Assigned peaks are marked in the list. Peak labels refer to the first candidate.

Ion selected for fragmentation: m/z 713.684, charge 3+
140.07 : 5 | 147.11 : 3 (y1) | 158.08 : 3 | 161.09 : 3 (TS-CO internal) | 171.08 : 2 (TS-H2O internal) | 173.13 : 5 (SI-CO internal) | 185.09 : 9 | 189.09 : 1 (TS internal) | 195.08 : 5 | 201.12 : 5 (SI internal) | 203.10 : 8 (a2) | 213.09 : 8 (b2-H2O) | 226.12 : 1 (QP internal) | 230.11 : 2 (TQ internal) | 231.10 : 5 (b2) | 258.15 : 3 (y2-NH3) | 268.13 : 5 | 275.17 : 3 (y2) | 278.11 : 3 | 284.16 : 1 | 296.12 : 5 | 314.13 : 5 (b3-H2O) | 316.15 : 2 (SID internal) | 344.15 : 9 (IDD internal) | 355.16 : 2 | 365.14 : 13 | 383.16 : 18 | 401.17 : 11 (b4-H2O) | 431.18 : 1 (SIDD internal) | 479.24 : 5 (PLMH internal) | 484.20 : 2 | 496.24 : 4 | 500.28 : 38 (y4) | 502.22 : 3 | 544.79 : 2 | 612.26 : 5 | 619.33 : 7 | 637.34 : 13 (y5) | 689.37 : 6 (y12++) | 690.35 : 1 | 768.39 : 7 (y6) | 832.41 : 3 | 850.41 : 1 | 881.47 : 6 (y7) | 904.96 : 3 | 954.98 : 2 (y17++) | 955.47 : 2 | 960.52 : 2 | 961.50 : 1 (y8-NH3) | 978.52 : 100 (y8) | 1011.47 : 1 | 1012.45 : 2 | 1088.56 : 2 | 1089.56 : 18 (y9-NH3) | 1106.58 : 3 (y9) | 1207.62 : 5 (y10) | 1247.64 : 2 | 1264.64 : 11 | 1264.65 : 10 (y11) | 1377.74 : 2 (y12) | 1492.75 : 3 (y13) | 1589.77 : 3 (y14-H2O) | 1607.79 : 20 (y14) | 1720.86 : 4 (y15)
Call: ETTSIDDLGTQPLMHPQQK (99%)
Elemental formula: C90H147N25O33S; Intensity explained: 72%; Bond coverage: 15 of 18; Protein match: Succinate dehydrogenase assembly factor 4, mitochondrial (LOC113493475, A0A7E5VGA6); Protein positions: 57-75; Taxon: Trichoplusia ni; Residues the ladder does not order: E1-T2, T3-S4, P16-Q17

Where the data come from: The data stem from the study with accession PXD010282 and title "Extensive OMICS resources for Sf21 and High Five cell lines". Species listed for the study: Spodoptera frugiperda and Trichoplusia ni. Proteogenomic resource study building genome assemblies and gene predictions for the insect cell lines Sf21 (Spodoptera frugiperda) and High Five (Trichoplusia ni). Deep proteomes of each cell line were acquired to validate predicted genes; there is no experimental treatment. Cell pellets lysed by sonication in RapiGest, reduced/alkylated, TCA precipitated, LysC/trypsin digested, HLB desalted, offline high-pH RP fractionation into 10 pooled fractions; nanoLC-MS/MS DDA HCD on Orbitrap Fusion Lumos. Sample conditions: strain: High Five; material: cells; extract: tryptic peptides, high pH reversed-phase prefractionated; method: MaxQuant Andromeda peak list, HCD FTMS. The digestion used trypsin. Fragments with a clear isotope pattern were recalculated as singly charged ions.